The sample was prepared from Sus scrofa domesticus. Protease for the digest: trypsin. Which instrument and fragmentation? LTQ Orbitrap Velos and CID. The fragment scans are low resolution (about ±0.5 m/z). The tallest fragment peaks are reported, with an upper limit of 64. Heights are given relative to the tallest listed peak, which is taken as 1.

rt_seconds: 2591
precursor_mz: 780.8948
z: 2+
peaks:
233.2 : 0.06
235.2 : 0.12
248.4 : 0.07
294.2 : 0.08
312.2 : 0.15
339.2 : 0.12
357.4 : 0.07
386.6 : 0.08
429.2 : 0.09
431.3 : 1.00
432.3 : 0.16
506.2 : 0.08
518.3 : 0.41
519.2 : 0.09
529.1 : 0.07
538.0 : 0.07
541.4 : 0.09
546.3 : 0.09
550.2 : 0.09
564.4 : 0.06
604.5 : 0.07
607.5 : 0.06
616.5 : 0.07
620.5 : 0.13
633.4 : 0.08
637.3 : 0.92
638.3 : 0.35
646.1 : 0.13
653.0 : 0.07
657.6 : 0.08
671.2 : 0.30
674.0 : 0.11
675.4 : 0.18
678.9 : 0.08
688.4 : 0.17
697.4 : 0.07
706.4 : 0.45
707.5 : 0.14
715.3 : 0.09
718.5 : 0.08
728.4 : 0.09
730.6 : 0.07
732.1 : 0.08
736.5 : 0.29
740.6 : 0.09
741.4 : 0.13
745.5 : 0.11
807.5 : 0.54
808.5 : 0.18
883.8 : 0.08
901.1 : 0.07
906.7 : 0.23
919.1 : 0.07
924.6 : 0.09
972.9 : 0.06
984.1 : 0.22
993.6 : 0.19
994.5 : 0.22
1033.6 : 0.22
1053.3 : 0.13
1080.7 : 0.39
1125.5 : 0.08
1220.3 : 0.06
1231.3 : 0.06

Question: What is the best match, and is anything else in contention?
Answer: YGPYSSVGLPVEHR
How sure: firm
Not ruled out: none in contention

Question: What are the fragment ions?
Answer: 637.3 -> y5 or b6-H2O | 807.5 -> y7 | 1080.7 -> y10 | 671.2 -> y12²⁺ | 906.7 -> y8 | 993.6 -> y9 | 808.5 -> y7 isotope | 312.2 -> y2 | 620.5 -> y5-NH3 | 550.2 -> b5-H2O | 924.6 -> b9 | 294.2 -> y2-H2O

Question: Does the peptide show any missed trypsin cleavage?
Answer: None.

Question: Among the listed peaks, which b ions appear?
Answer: b9.

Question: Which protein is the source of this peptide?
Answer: Uncharacterized protein (C14H10orf53, A0A8D0YBE8), residues 11 to 24.

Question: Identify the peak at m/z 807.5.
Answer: m/z 807.5 is identified as y7, representing the last 7 residues (GLPVEHR), charge 1+.